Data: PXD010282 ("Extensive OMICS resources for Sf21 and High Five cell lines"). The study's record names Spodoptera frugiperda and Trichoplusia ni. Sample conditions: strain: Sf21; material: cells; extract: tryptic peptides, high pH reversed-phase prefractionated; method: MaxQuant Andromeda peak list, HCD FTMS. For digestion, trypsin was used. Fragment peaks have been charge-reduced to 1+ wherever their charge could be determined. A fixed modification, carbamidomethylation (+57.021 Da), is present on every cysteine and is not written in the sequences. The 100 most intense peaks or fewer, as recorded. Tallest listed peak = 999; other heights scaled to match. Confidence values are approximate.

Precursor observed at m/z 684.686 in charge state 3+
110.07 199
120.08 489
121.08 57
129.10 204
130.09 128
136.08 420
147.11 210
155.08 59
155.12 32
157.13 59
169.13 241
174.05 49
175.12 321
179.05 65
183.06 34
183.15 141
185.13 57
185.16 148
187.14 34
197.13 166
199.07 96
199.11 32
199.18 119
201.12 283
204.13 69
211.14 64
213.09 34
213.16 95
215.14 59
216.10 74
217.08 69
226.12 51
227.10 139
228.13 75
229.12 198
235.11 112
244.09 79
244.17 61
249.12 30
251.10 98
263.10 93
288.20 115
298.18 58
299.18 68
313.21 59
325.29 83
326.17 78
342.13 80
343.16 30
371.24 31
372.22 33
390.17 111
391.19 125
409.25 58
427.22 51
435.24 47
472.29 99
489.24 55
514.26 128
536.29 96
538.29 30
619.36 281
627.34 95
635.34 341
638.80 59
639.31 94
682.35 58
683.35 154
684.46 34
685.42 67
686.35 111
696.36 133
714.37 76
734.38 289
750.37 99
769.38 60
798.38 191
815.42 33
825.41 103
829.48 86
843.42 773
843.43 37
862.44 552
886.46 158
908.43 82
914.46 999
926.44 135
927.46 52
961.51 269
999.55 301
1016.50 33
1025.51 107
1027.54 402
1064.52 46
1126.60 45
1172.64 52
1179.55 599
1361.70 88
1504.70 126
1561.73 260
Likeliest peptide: RLEDLSEAIVQDFTLM[Oxidation]R
Match probability: 0.99
Elemental formula: C88H146N24O30S
Monoisotopic mass: 2051.0357 Da
Matched intensity: 48%
Cleavages seen: 11 of 16
Observed mass: 2051.036 Da
Order not fixed by the main ion series: R1-D4, D12-F13, L15-M16
Fragment matches: imm. F = 120.08 | imm. F 13C = 121.08 | y1 = 175.12 | b4-NH3++ = 249.12 | VQD internal = 343.16 | a3 = 371.24 | y6-NH3++ = 391.19 | y3 = 435.24 | y4-CH4SO = 472.29 | b4 = 514.26 | y4 = 536.29 | y5-CH4SO = 619.36 | b5 = 627.34 | b6-H2O = 696.36 | b6 = 714.37 | y6-CH4SO = 734.38 | b13-NH3++ = 750.37 | y6 = 798.38 | a7 = 815.42 | b7-H2O = 825.41 | b7 = 843.42 | y7-CH4SO = 862.44 | a8 = 886.46 | y7-H2O = 908.43 | b8 = 914.46 | y7 = 926.44 | y8-CH4SO = 961.51 | a9 = 999.55 | y8 = 1025.51 | b9 = 1027.54 | b10 = 1126.60 | y12-CH4SO = 1361.70